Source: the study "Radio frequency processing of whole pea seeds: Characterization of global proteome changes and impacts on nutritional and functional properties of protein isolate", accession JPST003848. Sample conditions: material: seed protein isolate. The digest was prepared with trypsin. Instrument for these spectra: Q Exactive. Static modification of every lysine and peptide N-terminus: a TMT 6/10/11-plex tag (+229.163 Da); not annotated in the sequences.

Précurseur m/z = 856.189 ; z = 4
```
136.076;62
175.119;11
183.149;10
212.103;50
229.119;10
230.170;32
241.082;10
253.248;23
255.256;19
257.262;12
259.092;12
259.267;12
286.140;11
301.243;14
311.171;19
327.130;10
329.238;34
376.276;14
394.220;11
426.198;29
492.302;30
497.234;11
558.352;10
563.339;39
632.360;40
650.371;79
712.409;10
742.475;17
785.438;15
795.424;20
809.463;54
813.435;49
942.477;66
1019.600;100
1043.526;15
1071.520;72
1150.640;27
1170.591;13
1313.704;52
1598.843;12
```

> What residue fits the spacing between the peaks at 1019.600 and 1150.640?
Observed difference: 131.040. Matching residue: methionine (M). Residue mass: 131.040.

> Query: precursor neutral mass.
A neutral mass of 3420.727 Da follows from (m/z − 1.00728) × 4.

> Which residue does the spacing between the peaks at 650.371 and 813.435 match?
That is a gap of 163.064, so it matches tyrosine (Y) (residue mass 163.063).

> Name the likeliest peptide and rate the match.
VYASYEEVLDDPNVDAVYMPLPTSLHVR
Reliability: secure

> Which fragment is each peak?
m/z 1019.600: y9+
m/z 650.371: b4+
m/z 1071.520: b7+
m/z 942.477: b6+
m/z 136.076: immonium Y
m/z 809.463: y7+
m/z 1313.704: y11+
m/z 212.103: int(PN)
m/z 813.435: b5+
m/z 632.360: b4-H2O+
m/z 563.339: b3+
m/z 329.238: b1+
m/z 230.170: whole tag
m/z 492.302: b2+
m/z 426.198: int(DPNV)
m/z 1150.640: y10+
m/z 795.424: b5-H2O+
m/z 311.171: int(PNV)
m/z 785.438: a5+
m/z 1043.526: a7+
m/z 301.243: a1+
m/z 1170.591: b8+
m/z 259.092: int(EE)
m/z 1598.843: y14+
m/z 286.140: int(VDA)
m/z 394.220: y3-NH3+
m/z 497.234: int(PNVDA)
m/z 175.119: y1+
m/z 712.409: y6+
m/z 241.082: int(EE-H2O)
m/z 229.119: int(EV)
m/z 327.130: int(DPN)